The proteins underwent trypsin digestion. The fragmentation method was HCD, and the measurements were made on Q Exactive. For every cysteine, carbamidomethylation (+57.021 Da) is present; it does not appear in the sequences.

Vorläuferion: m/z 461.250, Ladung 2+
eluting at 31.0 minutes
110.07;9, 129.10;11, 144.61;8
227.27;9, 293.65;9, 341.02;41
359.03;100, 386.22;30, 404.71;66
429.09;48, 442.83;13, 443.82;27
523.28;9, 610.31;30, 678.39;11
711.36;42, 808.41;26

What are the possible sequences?
LPTSHPNR
Conf.: 0.99

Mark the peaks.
{"110.07": "imm. H", "386.22": "y3+", "404.71": "y7++", "523.28": "y4+", "610.31": "y5+", "711.36": "y6+", "808.41": "y7+"}

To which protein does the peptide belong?
Acetyl-CoA carboxylase 1 (ACACA, Q13085), residues 1184 to 1191.

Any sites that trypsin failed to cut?
No site was missed.

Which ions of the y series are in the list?
y3, y4, y5, y6 and y7.

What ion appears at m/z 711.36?
What appears at m/z 711.36 is y6+, namely the last 6 residues (TSHPNR), charge 1+.